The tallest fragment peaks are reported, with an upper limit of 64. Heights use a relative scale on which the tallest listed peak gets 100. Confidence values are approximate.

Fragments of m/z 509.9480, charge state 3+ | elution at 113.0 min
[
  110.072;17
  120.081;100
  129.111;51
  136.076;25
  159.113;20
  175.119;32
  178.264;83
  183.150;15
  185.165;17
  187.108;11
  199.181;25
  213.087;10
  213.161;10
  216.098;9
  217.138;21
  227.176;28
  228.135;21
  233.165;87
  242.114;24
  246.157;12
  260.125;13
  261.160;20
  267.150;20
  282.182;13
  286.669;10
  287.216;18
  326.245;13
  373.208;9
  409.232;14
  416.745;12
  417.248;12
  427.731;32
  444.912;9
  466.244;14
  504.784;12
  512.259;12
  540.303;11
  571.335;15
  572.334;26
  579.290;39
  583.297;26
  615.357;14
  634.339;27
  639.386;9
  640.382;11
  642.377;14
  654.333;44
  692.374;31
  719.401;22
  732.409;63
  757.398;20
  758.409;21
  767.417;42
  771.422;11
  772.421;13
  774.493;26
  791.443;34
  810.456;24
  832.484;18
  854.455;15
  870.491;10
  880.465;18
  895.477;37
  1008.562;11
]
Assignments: 120.081 [imm. F]; 233.165 [a2+]; 654.333 [y6+]; 767.417 [y7+]; 895.477 [y8+]; 175.119 [y1+]; 634.339 [y12++]; 583.297 [y5+]; 242.114 [internal STA-H2O]; 261.160 [b2+]; 110.072 [imm. H]; 615.357 [b6-H2O+]; 260.125 [internal STA]; 504.784 [y9++]; 512.259 [y4+]; 246.157 [y2+]; 1008.562 [y9+]; 540.303 [y10++]; 373.208 [internal LSTA]
Peptide call: FLSTALQLAAHEAR, near certain
Modifications: none
Molecular formula: C68H110N20O20
Precursor error: +1.1 ppm
Backbone bonds with an ion: 10 of 13
From protein: Probable ATPase (ATP-binding) protein (RHE_PD00006, Q8KKT3)
Position in protein: 22-35
Taxon: Rhizobium etli
Measured neutral mass: 1526.822 Da
Further peaks fit a co-eluting peptide: LLVLGYPSR, charge 2, m/z 509.31; its peaks: 227.176 [b2+]; 326.245 [b3+]; 579.290 [y5+]; 692.374 [y6+]; 791.443 [y7+]

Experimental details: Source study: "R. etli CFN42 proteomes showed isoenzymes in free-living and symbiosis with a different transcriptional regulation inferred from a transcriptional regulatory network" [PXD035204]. Sample: Rhizobium etli CFN 42. Cells lysed in urea/CHAPS, reduced, alkylated with IAA, ethanol-precipitated, lysines chemically acetylated, trypsin-digested, SDC removed; nano-LC-MS/MS on Orbitrap, MaxQuant label-free identification. Peptides were produced with trypsin as the protease. Acquired on LTQ with HCD.